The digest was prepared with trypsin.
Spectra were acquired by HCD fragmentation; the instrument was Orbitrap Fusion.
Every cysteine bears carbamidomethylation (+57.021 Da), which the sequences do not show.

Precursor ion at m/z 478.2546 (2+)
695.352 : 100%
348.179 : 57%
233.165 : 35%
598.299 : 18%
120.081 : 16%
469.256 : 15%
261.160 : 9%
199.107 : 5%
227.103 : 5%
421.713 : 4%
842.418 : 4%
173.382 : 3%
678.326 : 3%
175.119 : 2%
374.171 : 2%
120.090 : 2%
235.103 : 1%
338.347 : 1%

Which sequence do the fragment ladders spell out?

Precursor (2+) at m/z 478.2546: neutral mass 954.495 Da.

With water plus a proton (19.018) as the starting point, the y ladder from the C-terminus reads:
y1 175.119: +156.101 = R
y3 469.256: +294.137 = possibly F + F
y4 598.299: +129.043 = E
y5 695.352: +97.053 = P
y6 842.418: +147.066 = F
Delta mass, final y ion to intact peptide (MH+): 113.08 = L/I

Putting the steps together: LFPE(294.137 Da)R. This is not a full sequence. L = Leu or Ile.

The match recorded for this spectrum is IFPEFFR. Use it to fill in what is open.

FF weighs 294.137, for the gap of 294.137.
Total: 954.496 Da calculated, 954.495 Da from the precursor.

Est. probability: 99%
Fragment ions: immonium F (120.081), y1 (175.119), internal PE-CO (199.107), internal PE (227.103), a2 (233.165), b2 (261.160), y5 2+ (348.179), internal FPE (374.171), y6 2+ (421.713), y3 (469.256), y4 (598.299), y5-NH3 (678.326), y5 (695.352), y6 (842.418)